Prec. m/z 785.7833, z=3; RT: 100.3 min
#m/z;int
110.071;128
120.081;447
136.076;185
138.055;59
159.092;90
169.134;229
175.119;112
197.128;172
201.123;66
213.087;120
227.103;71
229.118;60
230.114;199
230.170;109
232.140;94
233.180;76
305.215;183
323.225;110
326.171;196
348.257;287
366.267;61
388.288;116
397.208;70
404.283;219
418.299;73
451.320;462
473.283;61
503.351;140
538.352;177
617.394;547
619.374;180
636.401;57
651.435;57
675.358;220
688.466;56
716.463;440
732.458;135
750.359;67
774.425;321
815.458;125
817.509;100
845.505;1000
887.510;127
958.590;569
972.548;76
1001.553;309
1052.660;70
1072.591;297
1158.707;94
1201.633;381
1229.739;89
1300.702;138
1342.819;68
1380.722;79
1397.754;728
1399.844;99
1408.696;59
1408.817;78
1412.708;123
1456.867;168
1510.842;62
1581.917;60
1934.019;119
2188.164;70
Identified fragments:
159.092  imm(W)
169.134  internal PV-CO
175.119  y1
197.128  internal PV
201.123  internal VE-CO
229.118  internal VE
232.140  y2
305.215  tag ion
326.171  internal PVE
397.208  internal PVEA
404.283  b1
473.283  y4
503.351  b2
617.394  b3
675.358  y5
688.466  a4
716.463  b4
774.425  y6
817.509  a5
845.505  b5
887.510  y7
958.590  b6
1001.553  y8
1072.591  y9
1201.633  y10
1300.702  y11
1380.722  y12-NH3
1397.754  y12
1510.842  y13
1581.917  b12
Hits:
1. (tmtpro)-VVNVELPVEANLVW(ox)QLGR | good
Mass error: -0.1 ppm | Explained intensity: 62% | Cleavages seen: 16 of 17 | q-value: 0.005 | Protein: Heat shock protein 105 kDa (Hsph1, Q66HA8) | Residues: 592-609 | Protein's organism: Rattus norvegicus | Neutral mass: 2354.328 Da

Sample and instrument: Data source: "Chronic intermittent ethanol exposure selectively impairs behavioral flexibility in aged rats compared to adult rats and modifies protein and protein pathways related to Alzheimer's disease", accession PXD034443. organism=Rattus norvegicus. The sample: material: hippocampus; time: aged (70 weeks old at start); tmt mix: ethanol gavage and water gavage rats; fraction: 10. Enzymatic digestion was performed using trypsin. Recorded on Q Exactive HF.